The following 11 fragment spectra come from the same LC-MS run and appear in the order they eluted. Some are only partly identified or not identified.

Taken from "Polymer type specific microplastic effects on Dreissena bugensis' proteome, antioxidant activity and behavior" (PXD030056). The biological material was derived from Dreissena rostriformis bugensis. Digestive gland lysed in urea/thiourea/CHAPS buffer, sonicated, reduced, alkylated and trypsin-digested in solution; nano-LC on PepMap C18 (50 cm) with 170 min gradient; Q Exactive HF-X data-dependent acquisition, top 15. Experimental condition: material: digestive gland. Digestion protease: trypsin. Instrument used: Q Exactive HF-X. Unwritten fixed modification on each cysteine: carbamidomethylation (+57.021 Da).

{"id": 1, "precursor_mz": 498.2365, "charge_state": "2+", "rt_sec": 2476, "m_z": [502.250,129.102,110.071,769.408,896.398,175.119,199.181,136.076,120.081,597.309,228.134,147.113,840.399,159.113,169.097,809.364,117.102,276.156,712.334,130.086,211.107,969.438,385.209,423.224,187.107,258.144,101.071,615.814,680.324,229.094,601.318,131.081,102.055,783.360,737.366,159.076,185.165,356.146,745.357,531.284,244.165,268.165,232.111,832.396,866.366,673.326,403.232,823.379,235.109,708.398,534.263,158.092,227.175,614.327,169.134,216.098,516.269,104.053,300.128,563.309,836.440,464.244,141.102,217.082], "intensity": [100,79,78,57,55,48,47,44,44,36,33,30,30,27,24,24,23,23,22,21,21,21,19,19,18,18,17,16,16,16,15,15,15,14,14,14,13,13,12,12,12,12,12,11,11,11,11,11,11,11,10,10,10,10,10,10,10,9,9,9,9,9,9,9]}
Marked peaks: {"147.113": "y1+", "276.156": "y2+", "423.224": "y3+", "680.324": "y5+", "809.364": "y6+", "896.398": "y7+", "187.107": "b2+", "129.102": "y1-H2O+", "130.086": "y1-NH3+", "258.144": "y2-H2O+", "169.097": "b2-H2O+", "159.113": "a2+", "101.071": "immonium Q", "102.055": "immonium E", "120.081": "immonium F"}
Putative IDs:
1. VSEEQFEK (99%)
Mods: none
Monoisotopic mass: 994.4607 Da
Bonds covered: 6 of 7
Residues whose order the peaks leave open: E4-Q5

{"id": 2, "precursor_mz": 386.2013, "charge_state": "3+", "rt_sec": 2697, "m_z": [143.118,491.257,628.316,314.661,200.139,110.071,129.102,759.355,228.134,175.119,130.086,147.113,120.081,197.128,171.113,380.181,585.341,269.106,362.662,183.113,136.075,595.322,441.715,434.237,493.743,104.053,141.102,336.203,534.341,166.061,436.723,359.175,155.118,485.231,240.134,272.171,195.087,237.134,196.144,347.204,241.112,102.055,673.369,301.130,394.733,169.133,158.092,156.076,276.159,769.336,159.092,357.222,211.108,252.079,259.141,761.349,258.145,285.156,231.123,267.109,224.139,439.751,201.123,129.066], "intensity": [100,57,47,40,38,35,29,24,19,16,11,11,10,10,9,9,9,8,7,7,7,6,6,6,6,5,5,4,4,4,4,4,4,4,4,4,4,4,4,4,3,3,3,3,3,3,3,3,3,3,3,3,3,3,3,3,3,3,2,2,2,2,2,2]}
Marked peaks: {"175.119": "y1+", "347.204": "y3+", "434.237": "y4+", "491.257": "y5+", "628.316": "y6+", "314.661": "y6++", "759.355": "y7+", "380.181": "y7++", "436.723": "y8++", "493.743": "y9++", "171.113": "b2+", "285.156": "b3+", "158.092": "y1-NH3+", "259.141": "y2-NH3+", "485.231": "y9-NH3++", "143.118": "a2+", "195.087": "internal HG", "200.139": "internal IN-CO", "228.134": "internal IN", "241.112": "internal MH-CO", "269.106": "internal MH", "359.175": "internal NLM", "104.053": "immonium M", "110.071": "immonium H"}
Putative IDs:
1. GINLMHGSATR (99%)
Mods: none
Monoisotopic mass: 1155.5819 Da
Bonds covered: 8 of 10
Residues whose order the peaks leave open: G1-I2, A9-T10

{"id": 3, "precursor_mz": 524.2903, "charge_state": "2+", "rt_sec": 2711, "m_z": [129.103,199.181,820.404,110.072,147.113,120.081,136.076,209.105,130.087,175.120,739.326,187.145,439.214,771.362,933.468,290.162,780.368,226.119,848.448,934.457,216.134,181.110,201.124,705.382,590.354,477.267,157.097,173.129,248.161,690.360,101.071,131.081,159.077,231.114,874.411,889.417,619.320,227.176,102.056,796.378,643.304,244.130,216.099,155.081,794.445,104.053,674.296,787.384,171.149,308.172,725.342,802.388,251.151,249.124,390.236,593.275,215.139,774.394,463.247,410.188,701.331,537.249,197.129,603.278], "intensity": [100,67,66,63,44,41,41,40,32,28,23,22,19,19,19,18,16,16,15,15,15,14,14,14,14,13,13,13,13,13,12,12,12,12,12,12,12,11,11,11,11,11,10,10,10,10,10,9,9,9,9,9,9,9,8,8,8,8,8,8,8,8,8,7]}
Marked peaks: {"147.113": "y1+", "390.236": "y3+", "477.267": "y4+", "590.354": "y5+", "705.382": "y6+", "820.404": "y7+", "227.176": "b2+", "129.103": "y1-H2O+", "130.087": "y1-NH3+", "244.130": "y2-H2O+", "802.388": "y7-H2O+", "439.214": "b4-H2O+", "199.181": "a2+"}
Putative IDs:
1. LIDDLSKDK as its M+1 isotope (99%)
Mods: none
Monoisotopic mass: 1045.5655 Da
Bonds covered: 6 of 8
Residues whose order the peaks leave open: K7-D8

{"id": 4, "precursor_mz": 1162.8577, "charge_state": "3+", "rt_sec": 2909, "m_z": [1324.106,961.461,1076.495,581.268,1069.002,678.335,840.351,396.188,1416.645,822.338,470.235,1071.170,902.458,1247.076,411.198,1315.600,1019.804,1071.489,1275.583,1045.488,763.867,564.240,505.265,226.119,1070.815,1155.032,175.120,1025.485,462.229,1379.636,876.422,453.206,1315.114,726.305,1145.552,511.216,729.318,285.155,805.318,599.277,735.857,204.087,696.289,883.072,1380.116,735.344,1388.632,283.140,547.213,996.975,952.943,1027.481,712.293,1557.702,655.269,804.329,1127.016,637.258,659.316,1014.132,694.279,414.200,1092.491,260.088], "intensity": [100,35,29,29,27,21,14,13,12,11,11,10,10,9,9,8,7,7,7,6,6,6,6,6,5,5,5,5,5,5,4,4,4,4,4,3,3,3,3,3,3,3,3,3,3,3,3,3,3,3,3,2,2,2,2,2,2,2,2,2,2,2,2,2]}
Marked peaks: {"175.120": "y1+", "462.229": "y4+", "1045.488": "y10+", "678.335": "y13++", "763.867": "y15++", "876.422": "y17++", "961.461": "y19++", "996.975": "y20++", "1025.485": "y21++", "1069.002": "y22++", "1155.032": "y24++", "1247.076": "y26++", "1275.583": "y27++", "1324.106": "y28++", "1416.645": "y30++", "1557.702": "y33++", "1076.495": "y34+++", "260.088": "b3+", "655.269": "b7+", "712.293": "b8+", "840.351": "b9+", "1027.481": "y10-H2O+", "952.943": "y19-NH3++", "1315.114": "y28-H2O++", "1315.600": "y28-NH3++", "1379.636": "y29-NH3++", "637.258": "b7-H2O+", "694.279": "b8-H2O+", "822.338": "b9-H2O+", "226.119": "internal PQ", "283.140": "internal GPQ", "285.155": "internal GVQ", "396.188": "internal P[Oxidation]GPQ", "411.198": "internal PQGQ", "414.200": "internal VQGE", "453.206": "internal P[Oxidation]GPQG", "511.216": "internal PGPSGD", "581.268": "internal P[Oxidation]GPQGQ"}
Putative IDs:
1. DGSP[Oxidation]GPQGQPGPSGDSGAP[Oxidation]GPQGNPGRP[Oxidation]GVQGETGER (70%)

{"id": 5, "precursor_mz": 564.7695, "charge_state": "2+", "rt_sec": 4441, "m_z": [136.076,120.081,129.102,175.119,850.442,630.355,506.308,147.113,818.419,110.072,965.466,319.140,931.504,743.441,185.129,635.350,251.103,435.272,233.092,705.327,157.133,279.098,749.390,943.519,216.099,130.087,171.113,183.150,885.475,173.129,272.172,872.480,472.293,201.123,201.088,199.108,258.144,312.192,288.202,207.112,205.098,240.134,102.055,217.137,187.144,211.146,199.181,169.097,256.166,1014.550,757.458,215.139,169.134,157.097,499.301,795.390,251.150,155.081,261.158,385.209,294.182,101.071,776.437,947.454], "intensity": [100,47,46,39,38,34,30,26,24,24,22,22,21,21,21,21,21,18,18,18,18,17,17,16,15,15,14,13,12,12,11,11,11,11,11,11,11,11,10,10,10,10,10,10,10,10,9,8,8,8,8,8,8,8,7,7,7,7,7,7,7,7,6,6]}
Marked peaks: {"175.119": "y1+", "288.202": "y2+", "435.272": "y3+", "506.308": "y4+", "635.350": "y5+", "749.390": "y6+", "850.442": "y7+", "965.466": "y8+", "279.098": "b2+", "947.454": "y8-H2O+", "251.103": "a2+", "102.055": "immonium E", "120.081": "immonium F", "136.076": "immonium Y"}
Putative IDs:
1. YDTNEAFLR (99%)
Mods: none
Monoisotopic mass: 1127.5247 Da
Bonds covered: 8 of 8
Residues whose order the peaks leave open: none

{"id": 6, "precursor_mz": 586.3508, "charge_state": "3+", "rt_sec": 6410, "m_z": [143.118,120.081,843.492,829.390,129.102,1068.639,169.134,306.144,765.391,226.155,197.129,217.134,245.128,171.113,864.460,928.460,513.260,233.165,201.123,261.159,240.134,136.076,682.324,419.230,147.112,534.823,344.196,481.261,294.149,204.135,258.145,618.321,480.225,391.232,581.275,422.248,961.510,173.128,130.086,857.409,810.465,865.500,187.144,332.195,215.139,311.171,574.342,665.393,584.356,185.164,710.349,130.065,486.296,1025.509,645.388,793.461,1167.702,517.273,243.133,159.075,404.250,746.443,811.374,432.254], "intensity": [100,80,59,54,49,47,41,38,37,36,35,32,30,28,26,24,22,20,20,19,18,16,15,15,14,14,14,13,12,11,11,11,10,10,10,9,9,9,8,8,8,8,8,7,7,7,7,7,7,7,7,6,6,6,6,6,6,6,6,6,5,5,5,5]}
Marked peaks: {"147.112": "y1+", "204.135": "y2+", "404.250": "y4+", "645.388": "y7+", "746.443": "y8+", "843.492": "y9+", "422.248": "y9++", "486.296": "y10++", "1068.639": "y11+", "534.823": "y11++", "1167.702": "y12+", "584.356": "y12++", "793.461": "y16++", "171.113": "b2+", "258.145": "b3+", "129.102": "y1-H2O+", "130.086": "y1-NH3+", "240.134": "b3-H2O+", "311.171": "b4-H2O+", "143.118": "a2+", "306.144": "internal SAF", "332.195": "internal AFI", "419.230": "internal ISAF", "120.081": "immonium F"}
Putative IDs:
1. GISAFIVPKPTAGLSLGK as its M+1 isotope (99%)
Mods: none
Monoisotopic mass: 1755.0295 Da
Bonds covered: 11 of 17
Residues whose order the peaks leave open: G1-I2, A4-I6, A12-L14, S15-L16

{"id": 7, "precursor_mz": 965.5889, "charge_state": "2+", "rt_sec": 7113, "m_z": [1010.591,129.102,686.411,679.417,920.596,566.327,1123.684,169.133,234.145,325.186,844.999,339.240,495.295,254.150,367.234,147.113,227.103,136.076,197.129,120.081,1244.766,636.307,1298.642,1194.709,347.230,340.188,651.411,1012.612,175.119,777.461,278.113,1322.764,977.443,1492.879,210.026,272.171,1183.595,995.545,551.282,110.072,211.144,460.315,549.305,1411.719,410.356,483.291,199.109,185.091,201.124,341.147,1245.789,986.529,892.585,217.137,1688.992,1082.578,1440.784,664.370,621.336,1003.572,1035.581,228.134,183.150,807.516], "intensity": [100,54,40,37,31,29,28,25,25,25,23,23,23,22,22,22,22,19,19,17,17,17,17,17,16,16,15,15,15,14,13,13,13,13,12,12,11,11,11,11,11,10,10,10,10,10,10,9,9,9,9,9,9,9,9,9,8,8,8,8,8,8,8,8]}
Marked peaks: -
Putative IDs: no peptide assigned

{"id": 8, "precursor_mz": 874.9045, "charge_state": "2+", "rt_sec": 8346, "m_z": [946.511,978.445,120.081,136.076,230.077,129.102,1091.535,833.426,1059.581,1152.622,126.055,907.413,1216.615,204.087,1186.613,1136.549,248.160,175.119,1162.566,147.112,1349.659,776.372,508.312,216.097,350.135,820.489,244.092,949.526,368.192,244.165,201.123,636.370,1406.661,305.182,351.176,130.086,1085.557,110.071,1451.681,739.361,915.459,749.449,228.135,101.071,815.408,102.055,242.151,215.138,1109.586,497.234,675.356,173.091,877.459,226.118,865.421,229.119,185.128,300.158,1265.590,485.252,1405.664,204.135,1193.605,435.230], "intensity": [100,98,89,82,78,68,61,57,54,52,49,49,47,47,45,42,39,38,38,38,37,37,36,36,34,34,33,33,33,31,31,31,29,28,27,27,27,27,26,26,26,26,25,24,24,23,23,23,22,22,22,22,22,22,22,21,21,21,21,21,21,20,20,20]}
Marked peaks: {"175.119": "y1+", "485.252": "y3+", "776.372": "y5+", "907.413": "y6+", "978.445": "y7+", "1091.535": "y8+", "1162.566": "y9+", "1405.664": "y11+", "230.077": "b2+", "101.071": "immonium Q", "102.055": "immonium E", "120.081": "immonium F", "136.076": "immonium Y", "1406.661": "y11+ isotope"}
Putative IDs:
1. DNLNEALAMYQFYR as its M+1 isotope (60%)
2. DNLN[Deamidated]EALAMYQFYR (40%)

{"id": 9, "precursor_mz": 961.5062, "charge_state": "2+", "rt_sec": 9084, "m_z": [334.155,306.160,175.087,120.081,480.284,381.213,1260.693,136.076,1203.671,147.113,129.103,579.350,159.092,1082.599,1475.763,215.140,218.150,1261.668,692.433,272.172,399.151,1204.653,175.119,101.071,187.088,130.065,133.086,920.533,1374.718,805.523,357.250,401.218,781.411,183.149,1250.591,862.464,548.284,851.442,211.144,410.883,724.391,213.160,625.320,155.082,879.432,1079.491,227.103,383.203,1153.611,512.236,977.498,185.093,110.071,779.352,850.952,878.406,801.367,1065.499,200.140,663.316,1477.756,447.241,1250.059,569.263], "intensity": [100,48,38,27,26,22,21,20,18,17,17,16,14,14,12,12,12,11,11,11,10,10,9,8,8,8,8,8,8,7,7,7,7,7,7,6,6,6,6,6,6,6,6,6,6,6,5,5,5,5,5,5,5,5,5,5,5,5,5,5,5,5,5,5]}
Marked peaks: -
Putative IDs: unassigned

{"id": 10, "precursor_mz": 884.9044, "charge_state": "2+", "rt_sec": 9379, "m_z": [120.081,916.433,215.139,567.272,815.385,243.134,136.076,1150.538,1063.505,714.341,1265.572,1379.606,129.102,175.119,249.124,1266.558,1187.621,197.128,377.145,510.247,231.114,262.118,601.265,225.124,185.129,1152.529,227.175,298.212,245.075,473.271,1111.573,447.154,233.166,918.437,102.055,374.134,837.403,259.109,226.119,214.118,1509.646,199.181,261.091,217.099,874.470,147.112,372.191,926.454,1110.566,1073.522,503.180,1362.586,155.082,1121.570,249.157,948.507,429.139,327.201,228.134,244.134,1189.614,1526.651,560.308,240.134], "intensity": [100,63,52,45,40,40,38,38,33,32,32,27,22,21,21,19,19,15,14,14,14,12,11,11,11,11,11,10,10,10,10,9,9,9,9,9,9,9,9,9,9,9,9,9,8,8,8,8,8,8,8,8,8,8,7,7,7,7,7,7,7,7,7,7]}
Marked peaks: -
Putative IDs: unknown

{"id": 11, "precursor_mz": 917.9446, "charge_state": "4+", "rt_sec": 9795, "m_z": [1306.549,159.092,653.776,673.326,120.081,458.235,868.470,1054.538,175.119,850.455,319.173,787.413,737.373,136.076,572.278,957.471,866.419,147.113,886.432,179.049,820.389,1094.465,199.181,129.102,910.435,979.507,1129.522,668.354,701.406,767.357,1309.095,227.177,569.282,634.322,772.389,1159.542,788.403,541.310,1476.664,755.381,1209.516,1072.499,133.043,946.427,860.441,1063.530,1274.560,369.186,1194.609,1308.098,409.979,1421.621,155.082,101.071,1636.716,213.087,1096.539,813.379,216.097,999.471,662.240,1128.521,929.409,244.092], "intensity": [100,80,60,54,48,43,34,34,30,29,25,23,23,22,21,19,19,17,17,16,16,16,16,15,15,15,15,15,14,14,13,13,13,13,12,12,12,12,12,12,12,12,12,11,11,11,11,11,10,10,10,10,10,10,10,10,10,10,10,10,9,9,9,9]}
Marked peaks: -
Putative IDs: no peptide assigned